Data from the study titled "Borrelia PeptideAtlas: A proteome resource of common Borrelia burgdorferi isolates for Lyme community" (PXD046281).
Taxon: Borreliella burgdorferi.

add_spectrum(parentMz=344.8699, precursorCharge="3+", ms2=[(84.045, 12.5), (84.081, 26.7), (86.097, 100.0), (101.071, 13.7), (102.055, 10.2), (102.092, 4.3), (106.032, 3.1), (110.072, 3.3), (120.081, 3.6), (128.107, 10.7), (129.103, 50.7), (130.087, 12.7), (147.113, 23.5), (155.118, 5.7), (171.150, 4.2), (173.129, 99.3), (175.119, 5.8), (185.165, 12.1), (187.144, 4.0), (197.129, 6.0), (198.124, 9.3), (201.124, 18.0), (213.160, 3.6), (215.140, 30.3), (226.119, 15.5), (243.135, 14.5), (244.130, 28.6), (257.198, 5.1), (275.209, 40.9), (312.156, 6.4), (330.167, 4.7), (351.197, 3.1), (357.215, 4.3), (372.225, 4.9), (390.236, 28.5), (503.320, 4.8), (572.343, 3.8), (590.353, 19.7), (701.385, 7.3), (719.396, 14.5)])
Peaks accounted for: 147.113 = y1 +K | 275.209 = y2 +K | 390.236 = y3 +N[Deamidated] | 503.320 = y4 +L | 590.353 = y5 +S | 719.396 = y6 +E | 201.124 = b2 +TV | 129.103 = y1-H2O | 130.087 = y1-NH3 | 257.198 = y2-H2O | 372.225 = y3-H2O | 572.343 = y5-H2O | 701.385 = y6-H2O | 351.197 = y6-H2O++ | 173.129 = a2 | 185.165 = int. VL-CO | 213.160 = int. VL | 215.140 = int. LE-CO | 243.135 = int. LE | 244.130 = int. N[Deamidated]K | 312.156 = int. LES-H2O | 330.167 = int. LES | 357.215 = int. LN[Deamidated]K | 84.045 = Imm-E-H2O | 84.081 = Imm-K-NH3 | 86.097 = Imm-L/I | 102.055 = Imm-E
Peptide: TVLESLN[Deamidated]KK 99%
PTMs: deamidation on N7; Formula: C45H81N11O16; Calculated mass: 1031.5863 Da; Error: +1.5 ppm; Bond coverage: 7 of 8